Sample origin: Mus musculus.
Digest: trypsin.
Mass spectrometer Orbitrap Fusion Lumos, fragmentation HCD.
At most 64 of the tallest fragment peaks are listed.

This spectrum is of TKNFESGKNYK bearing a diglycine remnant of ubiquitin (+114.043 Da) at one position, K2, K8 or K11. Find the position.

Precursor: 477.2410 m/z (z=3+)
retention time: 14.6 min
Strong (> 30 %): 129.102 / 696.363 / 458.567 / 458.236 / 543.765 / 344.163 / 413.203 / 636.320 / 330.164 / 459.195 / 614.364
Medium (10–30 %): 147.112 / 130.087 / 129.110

Supporting ion data: y7 2+ at 413.203, b3 at 458.236 and y6 at 696.363. Fit: K2, not K8. K2 accounts for y7 2+ at 413.203, b3 at 458.236 and y6 at 696.363, which K11 cannot do. The peptide is TK[GG]NFESGKNYK, with the modification on K2.

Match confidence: 0.99
What each peak is: y1-H2O = 129.102, y1-NH3 = 130.087, y1 = 147.112, y7 2+ = 413.203, b3 = 458.236, y9 2+ = 543.765, y6 = 696.363